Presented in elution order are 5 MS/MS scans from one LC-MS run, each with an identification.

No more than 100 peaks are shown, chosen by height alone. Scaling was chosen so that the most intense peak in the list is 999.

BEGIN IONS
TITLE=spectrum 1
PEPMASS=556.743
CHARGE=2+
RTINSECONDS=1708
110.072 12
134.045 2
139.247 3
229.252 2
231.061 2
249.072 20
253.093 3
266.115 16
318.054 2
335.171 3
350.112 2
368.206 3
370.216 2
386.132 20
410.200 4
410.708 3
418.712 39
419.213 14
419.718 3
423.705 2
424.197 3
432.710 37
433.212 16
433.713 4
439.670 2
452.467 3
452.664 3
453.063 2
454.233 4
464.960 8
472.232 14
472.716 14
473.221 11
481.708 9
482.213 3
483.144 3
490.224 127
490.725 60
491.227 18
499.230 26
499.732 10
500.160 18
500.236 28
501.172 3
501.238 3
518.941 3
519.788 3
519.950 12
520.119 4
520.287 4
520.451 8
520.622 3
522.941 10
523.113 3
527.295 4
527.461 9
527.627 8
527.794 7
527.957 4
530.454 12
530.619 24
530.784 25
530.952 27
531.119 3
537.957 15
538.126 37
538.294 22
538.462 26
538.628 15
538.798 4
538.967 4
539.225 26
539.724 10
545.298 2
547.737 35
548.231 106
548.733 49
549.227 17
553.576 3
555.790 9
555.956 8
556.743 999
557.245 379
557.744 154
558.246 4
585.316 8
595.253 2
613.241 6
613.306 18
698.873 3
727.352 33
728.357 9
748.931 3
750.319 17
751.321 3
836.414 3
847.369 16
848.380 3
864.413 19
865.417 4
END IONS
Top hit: (pyro)-QGPPHINHDD
Chance of being right: 0.99
Runners-up: n/a
Share of listed intensity explained: 79%; Precursor neutral mass: 1111.471 Da
Ion assignments:
556.743 → precursor++
557.245 → precursor++ 13C
557.744 → precursor++ 13C2
490.224 → b9++
548.231 → precursor-NH3++
490.725 → b9++ 13C
548.733 → precursor-NH3++ 13C
432.710 → b8++
547.737 → precursor-H2O++
727.352 → b7+
386.132 → y3+
249.072 → y2+
864.413 → b8+
613.306 → b6+
491.227 → b9++ 13C2
750.319 → y6+
433.212 → b8++ 13C
266.115 → b3+
847.369 → y7+
472.716 → y8++
110.072 → imm. H
473.221 → y8++ 13C
728.357 → b7+ 13C
481.708 → b9-NH3++
585.316 → a6+
433.713 → b8++ 13C2
865.417 → b8+ 13C
558.246 → precursor++ 13C3
482.213 → b9-NH3++ 13C
848.380 → y7+ 13C
751.321 → y6+ 13C
483.144 → y4-NH3+
253.093 → internal HD
424.197 → b8-NH3++
836.414 → a8+
595.253 → y5-H2O+
423.705 → b8-H2O++
134.045 → y1+
231.061 → y2-H2O+

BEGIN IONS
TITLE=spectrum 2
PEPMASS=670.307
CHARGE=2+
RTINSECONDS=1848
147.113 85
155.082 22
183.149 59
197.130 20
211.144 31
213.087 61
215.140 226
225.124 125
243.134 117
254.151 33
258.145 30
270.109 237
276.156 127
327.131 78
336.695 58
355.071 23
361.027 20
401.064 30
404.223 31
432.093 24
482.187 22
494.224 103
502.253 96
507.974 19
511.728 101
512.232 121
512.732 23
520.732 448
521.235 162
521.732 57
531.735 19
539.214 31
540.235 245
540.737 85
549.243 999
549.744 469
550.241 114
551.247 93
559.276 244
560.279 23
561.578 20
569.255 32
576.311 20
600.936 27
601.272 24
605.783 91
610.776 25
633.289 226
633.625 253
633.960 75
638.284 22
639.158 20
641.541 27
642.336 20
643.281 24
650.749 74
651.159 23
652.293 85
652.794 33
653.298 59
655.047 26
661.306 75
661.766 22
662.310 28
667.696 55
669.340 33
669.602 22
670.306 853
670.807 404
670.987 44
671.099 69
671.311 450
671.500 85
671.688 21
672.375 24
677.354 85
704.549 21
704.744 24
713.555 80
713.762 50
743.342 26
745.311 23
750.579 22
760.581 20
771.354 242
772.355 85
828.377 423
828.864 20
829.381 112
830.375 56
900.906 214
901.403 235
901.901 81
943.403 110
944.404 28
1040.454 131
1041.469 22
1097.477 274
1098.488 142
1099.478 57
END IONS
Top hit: ELGPDGPDGPEEK
Chance of being right: 0.99
Runners-up: n/a
Share of listed intensity explained: 72%; Precursor neutral mass: 1338.599 Da
Ion assignments:
549.243 → y11++
670.306 → precursor++
549.744 → y11++ 13C
671.311 → precursor++ 13C2
520.732 → y10++
828.377 → y8+
670.807 → precursor++ 13C
1097.477 → y11+
540.235 → y11-H2O++
559.276 → y5+
771.354 → y7+
270.109 → internal GPD
215.140 → a2+
521.235 → y10++ 13C
1098.488 → y11+ 13C
1040.454 → y10+
276.156 → y2+
225.124 → b2-H2O+
512.232 → b5+
243.134 → b2+
550.241 → y11++ 13C2
829.381 → y8+ 13C
943.403 → y9+
494.224 → b5-H2O+
511.728 → y10-H2O++
502.253 → y4+
605.783 → y12++
147.113 → y1+
772.355 → y7+ 13C
540.737 → y11-H2O++ 13C
327.131 → internal GPDG
661.306 → precursor-H2O++
213.087 → internal PD
521.732 → y10++ 13C2
569.255 → b6+
539.214 → internal PDGPDG
258.145 → y2-H2O+
944.404 → y9+ 13C
560.279 → y5+ 13C
155.082 → internal GP
482.187 → internal PDGPD

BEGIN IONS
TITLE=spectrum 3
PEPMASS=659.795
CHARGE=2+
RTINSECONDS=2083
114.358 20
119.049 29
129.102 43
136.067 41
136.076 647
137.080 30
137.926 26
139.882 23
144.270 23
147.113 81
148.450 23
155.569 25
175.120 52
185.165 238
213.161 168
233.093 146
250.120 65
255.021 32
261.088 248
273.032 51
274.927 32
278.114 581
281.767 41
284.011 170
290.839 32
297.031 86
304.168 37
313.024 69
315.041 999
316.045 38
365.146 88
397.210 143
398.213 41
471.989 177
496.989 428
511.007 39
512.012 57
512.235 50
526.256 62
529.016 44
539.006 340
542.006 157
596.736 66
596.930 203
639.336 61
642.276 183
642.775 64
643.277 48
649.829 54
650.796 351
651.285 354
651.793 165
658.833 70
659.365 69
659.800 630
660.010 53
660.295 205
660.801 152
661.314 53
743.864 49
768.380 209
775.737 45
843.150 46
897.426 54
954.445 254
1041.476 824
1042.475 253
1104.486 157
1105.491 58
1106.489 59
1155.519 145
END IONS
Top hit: YNSGEELESYK
Chance of being right: 0.99
Runners-up: n/a
Share of listed intensity explained: 49%; Precursor neutral mass: 1317.575 Da
Ion assignments:
1041.476 → y9+
136.076 → imm. Y
659.800 → precursor++
278.114 → b2+
651.285 → precursor-NH3++
650.796 → precursor-H2O++
954.445 → y8+
1042.475 → y9+ 13C
261.088 → b2-NH3+
768.380 → y6+
1155.519 → y10+
397.210 → y3+
365.146 → b3+
147.113 → y1+
250.120 → a2+
526.256 → y4+
639.336 → y5+
897.426 → y7+
512.235 → y9-H2O++
129.102 → y1-H2O+
398.213 → y3+ 13C
137.080 → imm. Y 13C

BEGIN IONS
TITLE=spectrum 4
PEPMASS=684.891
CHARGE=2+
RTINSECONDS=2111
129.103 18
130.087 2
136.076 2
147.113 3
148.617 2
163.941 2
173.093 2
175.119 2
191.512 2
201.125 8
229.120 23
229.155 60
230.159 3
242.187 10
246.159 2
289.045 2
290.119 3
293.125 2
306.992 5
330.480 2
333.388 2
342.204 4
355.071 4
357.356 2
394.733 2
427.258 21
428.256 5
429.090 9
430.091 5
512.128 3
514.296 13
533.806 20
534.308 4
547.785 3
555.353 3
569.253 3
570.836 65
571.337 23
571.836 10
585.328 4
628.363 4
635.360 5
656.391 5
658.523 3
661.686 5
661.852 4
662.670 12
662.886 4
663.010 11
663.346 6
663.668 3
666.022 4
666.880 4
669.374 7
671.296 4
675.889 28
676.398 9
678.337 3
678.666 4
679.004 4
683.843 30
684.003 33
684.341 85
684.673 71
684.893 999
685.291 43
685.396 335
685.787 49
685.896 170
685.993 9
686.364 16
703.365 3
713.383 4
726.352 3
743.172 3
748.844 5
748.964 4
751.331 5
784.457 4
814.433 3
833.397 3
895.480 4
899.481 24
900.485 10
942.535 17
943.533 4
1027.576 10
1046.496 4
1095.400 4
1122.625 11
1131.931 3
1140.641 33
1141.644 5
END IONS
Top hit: VELKDQTKPTPL
Chance of being right: 0.99
Runners-up: n/a
Share of listed intensity explained: 70%; Precursor neutral mass: 1367.767 Da
Ion assignments:
684.893 → precursor++
685.396 → a6+
570.836 → y10++
229.155 → y2+
1140.641 → b10+
675.889 → precursor-H2O++
899.481 → y8+
229.120 → b2+
571.337 → y10++ 13C
427.258 → y4+
942.535 → b8+
514.296 → y9++
1122.625 → b10-H2O+
242.187 → internal LK
571.836 → y10++ 13C2
900.485 → y8+ 13C
1027.576 → y9+
201.125 → a2+
635.360 → y11++
656.391 → y6+
1141.644 → b10+ 13C
713.383 → b6+
585.328 → b5+
342.204 → b3+
943.533 → b8+ 13C
784.457 → y7+
555.353 → y5+
814.433 → b7+
230.159 → y2+ 13C

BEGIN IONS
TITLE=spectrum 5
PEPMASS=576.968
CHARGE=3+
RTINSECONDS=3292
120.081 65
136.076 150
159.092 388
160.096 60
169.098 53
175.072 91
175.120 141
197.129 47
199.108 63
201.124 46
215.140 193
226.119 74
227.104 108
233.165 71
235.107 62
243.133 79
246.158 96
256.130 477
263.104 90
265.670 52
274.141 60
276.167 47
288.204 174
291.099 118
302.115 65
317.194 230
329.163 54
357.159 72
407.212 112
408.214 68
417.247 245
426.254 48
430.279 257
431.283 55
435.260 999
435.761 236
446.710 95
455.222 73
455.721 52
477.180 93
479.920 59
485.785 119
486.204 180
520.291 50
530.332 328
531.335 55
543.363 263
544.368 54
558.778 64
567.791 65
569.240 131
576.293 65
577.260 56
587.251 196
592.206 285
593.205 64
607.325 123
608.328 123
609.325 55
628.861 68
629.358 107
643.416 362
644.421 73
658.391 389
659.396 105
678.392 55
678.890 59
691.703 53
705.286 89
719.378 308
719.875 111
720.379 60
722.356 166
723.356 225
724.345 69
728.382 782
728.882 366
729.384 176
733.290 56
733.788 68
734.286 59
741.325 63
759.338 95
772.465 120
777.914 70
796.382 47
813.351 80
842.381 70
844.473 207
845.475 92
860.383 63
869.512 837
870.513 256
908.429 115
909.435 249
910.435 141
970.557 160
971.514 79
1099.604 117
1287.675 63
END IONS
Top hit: SSVPAGMETPELIELR
Chance of being right: 0.99
Runners-up: n/a
Share of listed intensity explained: 56%; Precursor neutral mass: 1727.882 Da
Ion assignments:
435.260 → y7++
869.512 → y7+
728.382 → y13++
256.130 → b3-H2O+
728.882 → y13++ 13C
643.416 → y5+
530.332 → y4+
719.378 → y13-H2O++
870.513 → y7+ 13C
417.247 → y3+
435.761 → y7++ 13C
587.251 → internal PAGMET
215.140 → internal EL-CO
486.204 → internal PAGME
729.384 → y13++ 13C2
288.204 → y2+
970.557 → y8+
175.120 → y1+
772.465 → y6+
485.785 → y8++
1099.604 → y9+
719.875 → y13-H2O++ 13C
227.104 → internal PE
759.338 → b8+
175.072 → b2+
243.133 → internal EL
226.119 → internal PAG
644.421 → y5+ 13C
357.159 → internal PAGM
842.381 → b9-H2O+
777.914 → y14++
199.108 → internal TP
1287.675 → y11+
741.325 → b8-H2O+
860.383 → b9+
720.379 → y13-H2O++ 13C2
274.141 → b3+
531.335 → y4+ 13C
169.098 → internal PA
265.670 → y4++
426.254 → y7-H2O++
197.129 → internal VP

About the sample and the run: Origin (species): Homo sapiens. Which fragmentation method? HCD.